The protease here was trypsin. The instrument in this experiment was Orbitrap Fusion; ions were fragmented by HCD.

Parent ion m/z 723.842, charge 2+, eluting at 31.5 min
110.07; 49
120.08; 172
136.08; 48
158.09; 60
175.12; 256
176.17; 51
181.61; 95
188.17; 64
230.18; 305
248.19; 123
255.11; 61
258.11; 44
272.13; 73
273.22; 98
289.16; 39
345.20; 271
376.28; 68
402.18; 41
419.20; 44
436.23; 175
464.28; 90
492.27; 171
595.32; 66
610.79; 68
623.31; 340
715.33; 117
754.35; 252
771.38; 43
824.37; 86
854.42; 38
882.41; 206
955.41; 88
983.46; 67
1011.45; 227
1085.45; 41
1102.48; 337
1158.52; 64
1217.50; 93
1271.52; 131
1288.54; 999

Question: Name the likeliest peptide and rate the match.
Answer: (tmt)-DFMMQEFNR (very strong)

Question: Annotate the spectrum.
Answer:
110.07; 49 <?>
120.08; 172 <imm F>
136.08; 48 <?>
158.09; 60 <y1-NH3>
175.12; 256 <y1>
176.17; 51 <?>
181.61; 95 <?>
188.17; 64 <?>
230.18; 305 <?>
248.19; 123 <?>
255.11; 61 <?>
258.11; 44 <internal-QE>
272.13; 73 <y2-NH3>
273.22; 98 <?>
289.16; 39 <y2>
345.20; 271 <b1>
376.28; 68 <?>
402.18; 41 <?>
419.20; 44 <y3-NH3>
436.23; 175 <y3>
464.28; 90 <a2>
492.27; 171 <b2>
595.32; 66 <a3>
610.79; 68 <?>
623.31; 340 <b3>
715.33; 117 <prec-NH3^2>
754.35; 252 <b4>
771.38; 43 <?>
824.37; 86 <y6>
854.42; 38 <a5>
882.41; 206 <b5>
955.41; 88 <y7>
983.46; 67 <a6>
1011.45; 227 <b6>
1085.45; 41 <y8-NH3>
1102.48; 337 <y8>
1158.52; 64 <b7>
1217.50; 93 <?>
1271.52; 131 <?>
1288.54; 999 <?>

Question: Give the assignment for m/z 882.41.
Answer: What appears at m/z 882.41 is b5, namely the first 5 residues (DFMMQ), charge 1+.